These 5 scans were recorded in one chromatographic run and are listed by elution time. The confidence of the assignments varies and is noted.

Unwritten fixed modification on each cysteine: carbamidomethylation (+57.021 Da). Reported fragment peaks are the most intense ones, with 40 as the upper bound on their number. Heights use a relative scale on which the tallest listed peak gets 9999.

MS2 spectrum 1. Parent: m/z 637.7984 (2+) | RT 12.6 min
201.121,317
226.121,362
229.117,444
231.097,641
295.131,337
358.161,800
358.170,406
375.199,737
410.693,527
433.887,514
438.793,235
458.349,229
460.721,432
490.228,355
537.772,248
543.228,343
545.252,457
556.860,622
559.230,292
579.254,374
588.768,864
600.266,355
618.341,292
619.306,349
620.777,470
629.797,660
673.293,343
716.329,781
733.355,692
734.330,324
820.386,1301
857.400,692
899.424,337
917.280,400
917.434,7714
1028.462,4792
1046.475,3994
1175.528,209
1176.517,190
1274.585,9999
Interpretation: VEEPSDKDEAR
Match probability: 0.99
Modified residues: none
Explained intensity: 78%
Order taken from the database: D6-K7, E9-R11
Fragment assignments: 201.121 is a2; 229.117 is b2; 358.161 is b3; 358.170 is y3-NH3; 375.199 is y3; 410.693 is y7 2+; 490.228 is y4; 579.254 is y10-H2O 2+; 716.329 is y6-NH3; 733.355 is y6; 820.386 is y7; 899.424 is y8-H2O; 917.434 is y8; 1028.462 is y9-H2O; 1046.475 is y9; 1175.528 is y10; 1274.585 is precursor

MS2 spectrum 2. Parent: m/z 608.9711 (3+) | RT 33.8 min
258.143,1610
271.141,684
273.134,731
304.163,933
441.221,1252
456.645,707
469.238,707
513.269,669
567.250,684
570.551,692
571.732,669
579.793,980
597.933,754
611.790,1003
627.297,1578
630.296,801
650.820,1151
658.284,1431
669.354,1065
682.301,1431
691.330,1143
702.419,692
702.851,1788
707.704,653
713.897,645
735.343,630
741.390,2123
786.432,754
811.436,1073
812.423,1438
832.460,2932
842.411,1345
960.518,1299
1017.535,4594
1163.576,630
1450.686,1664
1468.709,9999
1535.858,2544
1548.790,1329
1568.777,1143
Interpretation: SAVVPAM(+15.99)ENVALWHER
Match probability: 0.90
Modified residues: oxidation on M7
Explained intensity: 33%
Order taken from the database: S1-V3, P5-A6, M7-V10, A11-L12, E15-R16
Fragment assignments: 258.143 is b3; 304.163 is y2; 441.221 is y3; 627.297 is y4; 650.820 is y10 2+; 811.436 is y6; 1450.686 is y12-H2O; 1468.709 is y12

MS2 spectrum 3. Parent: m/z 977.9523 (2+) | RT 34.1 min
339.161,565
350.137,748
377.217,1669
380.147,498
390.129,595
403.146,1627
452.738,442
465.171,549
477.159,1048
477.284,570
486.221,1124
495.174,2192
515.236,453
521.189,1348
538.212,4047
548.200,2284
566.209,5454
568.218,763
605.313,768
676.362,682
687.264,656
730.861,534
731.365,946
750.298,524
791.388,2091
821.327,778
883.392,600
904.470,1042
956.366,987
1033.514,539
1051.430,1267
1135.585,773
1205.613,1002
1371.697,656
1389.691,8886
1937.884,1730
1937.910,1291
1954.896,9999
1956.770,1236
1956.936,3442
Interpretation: TDYDAPSATELDAEVTTR
Match probability: 0.99
Modified residues: none
Explained intensity: 72%
Order taken from the database: T1-Y3, P6-S7, A13-V15, T16-R18
Fragment assignments: 350.137 is YDA internal; 377.217 is y3; 380.147 is b3; 477.159 is b4-H2O; 486.221 is PSATE internal; 495.174 is b4; 538.212 is a5; 548.200 is b5-H2O; 566.209 is b5; 676.362 is y6; 730.861 is y14 2+; 731.365 is y14 2+ isotope; 750.298 is b7; 791.388 is y7; 821.327 is b8; 904.470 is y8; 1033.514 is y9; 1051.430 is b10; 1205.613 is y11; 1371.697 is y13-H2O; 1389.691 is y13; 1954.896 is precursor

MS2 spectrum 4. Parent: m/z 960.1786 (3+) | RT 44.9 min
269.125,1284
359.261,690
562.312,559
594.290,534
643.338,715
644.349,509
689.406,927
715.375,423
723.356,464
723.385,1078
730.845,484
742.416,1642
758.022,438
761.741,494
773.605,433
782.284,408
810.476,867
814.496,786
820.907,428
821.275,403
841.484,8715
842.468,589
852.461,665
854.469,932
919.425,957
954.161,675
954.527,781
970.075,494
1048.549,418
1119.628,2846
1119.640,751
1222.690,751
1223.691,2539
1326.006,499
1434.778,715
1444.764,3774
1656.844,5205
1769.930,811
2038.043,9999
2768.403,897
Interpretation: VPPYSVVVPGNLPDPNGGPGLYCAVIVK
Match probability: 0.90
Modified residues: only the fixed ones
Explained intensity: 71%
Order taken from the database: V1-V6, P9-N11, P13-D14, P15-G18, P19-L21, C23-V25, I26-K28
Fragment assignments: 269.125 is PGN internal; 359.261 is y3; 594.290 is PGNLPD internal; 643.338 is b6; 689.406 is y6; 742.416 is b7; 841.484 is b8; 852.461 is y7; 954.161 is precursor-H2O 3+; 1119.628 is y10; 1222.690 is b12; 1434.778 is b14; 1444.764 is y14; 1656.844 is y16; 1769.930 is y17; 2038.043 is y20

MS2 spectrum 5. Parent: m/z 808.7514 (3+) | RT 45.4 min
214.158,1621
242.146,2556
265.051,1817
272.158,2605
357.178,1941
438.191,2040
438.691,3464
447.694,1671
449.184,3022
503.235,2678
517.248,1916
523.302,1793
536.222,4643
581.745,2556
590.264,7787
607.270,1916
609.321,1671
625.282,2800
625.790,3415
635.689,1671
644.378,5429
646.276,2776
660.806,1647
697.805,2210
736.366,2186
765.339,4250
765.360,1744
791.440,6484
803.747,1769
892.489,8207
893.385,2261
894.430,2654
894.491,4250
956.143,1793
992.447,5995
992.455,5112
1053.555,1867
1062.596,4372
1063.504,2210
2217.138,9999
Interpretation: M(+15.99)MGLSQTQVADALGITFQQIQK
Match probability: 0.55
Not ruled out: MM(+15.99)GLSQTQVADALGITFQQIQK - 0.35
Same sequence; the site is what is uncertain.
Fragment assignments, taking the likeliest candidate: 357.178 is VADA internal; 449.184 is b4; 536.222 is b5; 644.378 is y5; 646.276 is b6-H2O; 765.339 is b7; 791.440 is y6; 892.489 is y7; 893.385 is b8; 992.455 is b9; 1062.596 is y9; 1063.504 is b10

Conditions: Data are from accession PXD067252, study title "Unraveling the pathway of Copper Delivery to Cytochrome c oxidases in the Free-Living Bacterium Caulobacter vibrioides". Organism of origin: Caulobacter vibrioides NA1000. Experimental condition: strain: NA1000; material: whole cells. Peptides were generated by digestion with trypsin. Mass spectrometer: timsTOF Pro.